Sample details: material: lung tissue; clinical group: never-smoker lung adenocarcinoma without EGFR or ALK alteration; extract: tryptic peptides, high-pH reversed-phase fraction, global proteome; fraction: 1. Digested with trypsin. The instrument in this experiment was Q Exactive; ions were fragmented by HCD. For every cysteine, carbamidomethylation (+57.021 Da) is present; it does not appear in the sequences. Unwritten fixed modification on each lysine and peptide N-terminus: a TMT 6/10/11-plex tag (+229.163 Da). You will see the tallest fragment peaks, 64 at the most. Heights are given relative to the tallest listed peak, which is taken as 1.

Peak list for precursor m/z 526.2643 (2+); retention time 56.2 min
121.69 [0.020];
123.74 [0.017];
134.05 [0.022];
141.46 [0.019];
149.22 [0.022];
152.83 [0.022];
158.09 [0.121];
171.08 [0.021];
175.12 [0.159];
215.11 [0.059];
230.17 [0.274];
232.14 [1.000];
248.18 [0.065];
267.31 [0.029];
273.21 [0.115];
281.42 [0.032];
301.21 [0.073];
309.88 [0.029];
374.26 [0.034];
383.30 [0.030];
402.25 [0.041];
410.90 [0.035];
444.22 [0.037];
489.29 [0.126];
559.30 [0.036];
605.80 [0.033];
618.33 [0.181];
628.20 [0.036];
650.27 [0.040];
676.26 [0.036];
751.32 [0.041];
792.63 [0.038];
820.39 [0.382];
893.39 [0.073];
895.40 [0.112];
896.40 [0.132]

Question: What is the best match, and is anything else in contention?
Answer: ATSESDGR 0.99

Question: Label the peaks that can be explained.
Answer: 175.12 y1; 232.14 y2; 650.27 y6; 751.32 y7; 301.21 b1; 402.25 b2; 489.29 b3; 618.33 b4; 820.39 b6; 158.09 y1-NH3; 215.11 y2-NH3; 273.21 a1; 374.26 a2; 230.17 intact tag

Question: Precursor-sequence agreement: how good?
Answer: m/z (calc) = 526.2645; error = -0.4 ppm.

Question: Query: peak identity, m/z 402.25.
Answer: The ion observed at m/z 402.25 is b2. It represents the first 2 residues (AT), charge 1+.

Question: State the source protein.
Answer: Oxysterol-binding protein-related protein 8 (OSBPL8, Q9BZF1), residues 247 to 254.

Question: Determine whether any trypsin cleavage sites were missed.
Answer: Missed cleavages: none.